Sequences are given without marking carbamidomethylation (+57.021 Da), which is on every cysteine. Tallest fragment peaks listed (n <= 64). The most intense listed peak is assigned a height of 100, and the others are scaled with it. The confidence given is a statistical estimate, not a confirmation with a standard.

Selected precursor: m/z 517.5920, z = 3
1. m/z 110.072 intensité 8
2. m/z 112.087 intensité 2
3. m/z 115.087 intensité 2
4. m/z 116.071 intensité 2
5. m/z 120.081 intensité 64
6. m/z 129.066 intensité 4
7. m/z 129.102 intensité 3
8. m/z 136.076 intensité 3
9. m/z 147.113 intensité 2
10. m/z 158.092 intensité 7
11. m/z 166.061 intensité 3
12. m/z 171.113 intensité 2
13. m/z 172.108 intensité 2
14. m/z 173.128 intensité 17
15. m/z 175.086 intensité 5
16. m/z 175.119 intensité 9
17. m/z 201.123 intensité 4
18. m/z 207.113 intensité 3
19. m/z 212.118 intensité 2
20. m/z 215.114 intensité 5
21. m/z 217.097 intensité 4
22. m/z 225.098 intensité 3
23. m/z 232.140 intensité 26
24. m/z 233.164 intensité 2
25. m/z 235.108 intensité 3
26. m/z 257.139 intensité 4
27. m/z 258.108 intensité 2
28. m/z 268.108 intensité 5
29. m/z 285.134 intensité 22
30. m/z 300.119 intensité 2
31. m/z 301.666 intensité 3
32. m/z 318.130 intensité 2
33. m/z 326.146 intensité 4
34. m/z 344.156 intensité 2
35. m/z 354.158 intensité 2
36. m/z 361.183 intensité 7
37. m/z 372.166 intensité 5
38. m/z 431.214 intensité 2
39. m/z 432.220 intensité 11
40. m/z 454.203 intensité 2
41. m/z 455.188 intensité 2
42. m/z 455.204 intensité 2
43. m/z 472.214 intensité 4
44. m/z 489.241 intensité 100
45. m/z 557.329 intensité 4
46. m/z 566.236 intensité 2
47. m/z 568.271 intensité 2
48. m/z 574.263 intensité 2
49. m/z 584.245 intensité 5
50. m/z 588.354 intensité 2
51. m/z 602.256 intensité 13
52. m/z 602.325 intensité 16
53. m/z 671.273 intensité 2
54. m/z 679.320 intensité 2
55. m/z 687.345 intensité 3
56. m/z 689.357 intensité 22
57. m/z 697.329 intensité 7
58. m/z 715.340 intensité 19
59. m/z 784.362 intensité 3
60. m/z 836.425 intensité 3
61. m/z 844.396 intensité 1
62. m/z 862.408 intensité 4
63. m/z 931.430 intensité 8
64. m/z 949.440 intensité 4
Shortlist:
1. FHSTELFSIGAEGR: 0.99
PTMs: none
Monoisotopic mass: 1549.7525 Da
Error: +1.1 ppm
Explained intensity: 90%
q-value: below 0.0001
Protein: Exported protein (VSAL_I2039, B6EHR2)
Protein's organism: Aliivibrio salmonicida
Fragment ions:
m/z 110.072: imm H
m/z 112.087: imm R-NH3
m/z 120.081: imm F
m/z 129.066: internal GA
m/z 158.092: y1-NH3
m/z 171.113: internal IG
m/z 173.128: internal SI-CO
m/z 175.119: y1
m/z 201.123: internal SI
m/z 207.113: internal FS-CO
m/z 215.114: y2-NH3
m/z 217.097: internal FS-H2O
m/z 225.098: internal HS
m/z 232.140: y2
m/z 235.108: internal FS
m/z 257.139: a2
m/z 258.108: internal GAE
m/z 285.134: b2
m/z 300.119: internal STE-H2O
m/z 301.666: y6^2+
m/z 318.130: internal STE
m/z 326.146: internal HST
m/z 344.156: y3-NH3
m/z 354.158: b3-H2O
m/z 361.183: y3
m/z 372.166: b3
m/z 431.214: internal STEL
m/z 432.220: y4
m/z 455.188: internal HSTE
m/z 455.204: b4-H2O
m/z 472.214: y5-NH3
m/z 489.241: y5
m/z 574.263: a5
m/z 584.245: b5-H2O
m/z 602.256: b5
m/z 602.325: y6
m/z 687.345: a6
m/z 689.357: y7
m/z 697.329: b6-H2O
m/z 715.340: b6
m/z 836.425: y8
m/z 844.396: b7-H2O
m/z 862.408: b7
m/z 931.430: b8-H2O
m/z 949.440: b8

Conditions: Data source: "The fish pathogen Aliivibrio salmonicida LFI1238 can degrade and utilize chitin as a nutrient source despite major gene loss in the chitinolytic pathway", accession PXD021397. The sample material stems from Aliivibrio salmonicida LFI1238. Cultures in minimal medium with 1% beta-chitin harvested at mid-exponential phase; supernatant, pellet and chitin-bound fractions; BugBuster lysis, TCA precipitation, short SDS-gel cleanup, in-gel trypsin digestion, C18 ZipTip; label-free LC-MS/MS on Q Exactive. Conditions of this sample: strain: LFI1238; medium: minimal medium with 1% beta-chitin as sole carbon source; time: mid-exponential phase. Digested with trypsin. Measured on Q Exactive (HCD).